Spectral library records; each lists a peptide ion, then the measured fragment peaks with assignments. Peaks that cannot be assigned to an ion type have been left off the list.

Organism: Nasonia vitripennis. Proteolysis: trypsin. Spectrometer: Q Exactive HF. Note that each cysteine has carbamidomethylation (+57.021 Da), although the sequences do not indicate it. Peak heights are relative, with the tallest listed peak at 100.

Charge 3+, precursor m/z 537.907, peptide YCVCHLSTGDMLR
133.043 8 immonium C(cam)
136.076 100 immonium Y
173.129 5 internal LS-28
175.119 18 y1
201.123 6 internal LS
232.111 7 internal CV-28
251.149 5 internal HL
260.107 5 internal CV
296.106 4 a2
298.097 8 internal CH
324.101 7 b2
397.163 8 internal VCH
419.244 12 y3
515.261 11 y9^2+
591.291 10 y5
644.803 7 y11^2+
716.312 4 y12-17^2+
724.826 16 y12^2+
779.370 35 y7
892.455 18 y8
1029.516 8 y9
P(correct): 99%